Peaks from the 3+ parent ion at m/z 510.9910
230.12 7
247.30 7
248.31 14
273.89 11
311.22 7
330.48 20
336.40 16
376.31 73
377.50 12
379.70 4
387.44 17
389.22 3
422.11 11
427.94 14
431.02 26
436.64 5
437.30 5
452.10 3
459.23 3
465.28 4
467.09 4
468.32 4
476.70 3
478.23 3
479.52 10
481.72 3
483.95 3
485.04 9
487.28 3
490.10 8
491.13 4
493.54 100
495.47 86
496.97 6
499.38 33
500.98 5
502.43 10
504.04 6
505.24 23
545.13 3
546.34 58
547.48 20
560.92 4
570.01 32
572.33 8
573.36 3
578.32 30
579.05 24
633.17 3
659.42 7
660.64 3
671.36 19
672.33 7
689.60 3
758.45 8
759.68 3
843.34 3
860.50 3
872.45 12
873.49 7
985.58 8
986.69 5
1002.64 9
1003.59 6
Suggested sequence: [TMT6plex]-TQLVSNLK[Acetyl]K[TMT6plex], confident
PTMs: a TMT 6/10/11-plex tag on the N-terminus, acetylation on K8 and a TMT 6/10/11-plex tag on K9; Calculated monoisotopic mass: 1529.9547 Da; Bond coverage: 7 of 8; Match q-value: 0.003; From protein: Aspartate aminotransferase, mitochondrial (GOT2, P00505); Position in protein: 356-364; Neutral mass: 1529.951 Da; Order not shown by the fragments: T1-Q2
Ion assignments: 376.31 [y1], 546.34 [y2], 273.89 [y2²⁺], 659.42 [y3], 330.48 [y3²⁺], 387.44 [y4²⁺], 860.50 [y5], 431.02 [y5²⁺], 459.23 [b2], 572.33 [b3], 671.36 [b4], 336.40 [b4²⁺], 758.45 [b5], 379.70 [b5²⁺], 872.45 [b6], 985.58 [b7], 493.54 [b7²⁺], 578.32 [b8²⁺], 427.94 [b6-H2O²⁺], 505.24 [precursor-H2O³⁺], 377.50 [y1 iso1], 547.48 [y2 iso1], 573.36 [b3 iso1], 672.33 [b4 iso1], 873.49 [b6 iso1], 986.69 [b7 iso1]

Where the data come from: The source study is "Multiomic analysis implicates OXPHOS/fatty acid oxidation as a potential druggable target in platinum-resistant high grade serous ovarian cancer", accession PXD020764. Biological source: Homo sapiens. Paired high grade serous ovarian cancer cell lines taken from three patients before and after acquiring platinum resistance were treated with carboplatin (8 and 24 hours) or vehicle, in biological triplicate, and profiled by multiomics to find pathways linked to resistance. These runs are the acetylome of the cell lines, multiplexed as six TMT-10plex groups, each with a pooled bridge channel. The sample: material: cells; health: high grade serous ovarian cancer; extract: acetyl-lysine peptide enrichment (acetylome); multiplexed conditions: cell line pairs (platinum-sensitive and resistant), carboplatin 8 h, 24 h or vehicle, plus bridge channel. The digesting enzyme was trypsin. Acquired on Orbitrap Fusion with CID. The fragment scans are low resolution (about ±0.5 m/z).